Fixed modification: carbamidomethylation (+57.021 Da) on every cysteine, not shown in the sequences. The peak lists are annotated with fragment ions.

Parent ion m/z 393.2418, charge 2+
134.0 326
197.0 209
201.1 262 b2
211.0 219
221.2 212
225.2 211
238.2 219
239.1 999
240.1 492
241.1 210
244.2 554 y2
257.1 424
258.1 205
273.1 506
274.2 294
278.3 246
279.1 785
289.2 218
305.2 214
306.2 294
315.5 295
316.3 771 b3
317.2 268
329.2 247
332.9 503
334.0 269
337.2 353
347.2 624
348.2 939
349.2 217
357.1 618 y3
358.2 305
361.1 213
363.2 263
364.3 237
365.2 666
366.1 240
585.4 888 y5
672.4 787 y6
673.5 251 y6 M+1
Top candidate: LSDLIPK
Confidence: probable, 95%
Alternative assignments: n/a
Mods: none | Monoisotopic mass: 784.4695 Da | Explained intensity: 26% | Bonds covered: 5 of 6 | Measured neutral mass: 784.469 Da

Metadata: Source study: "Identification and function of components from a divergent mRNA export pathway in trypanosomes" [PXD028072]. Biological source: Trypanosoma cruzi Dm28c. Sample details: strain: Dm28c; treatment: pull-down bait TceIF4AIII. The enzyme used for digestion was trypsin. Instrument: LTQ Orbitrap XL ETD. Fragment tolerance: 0.5 m/z.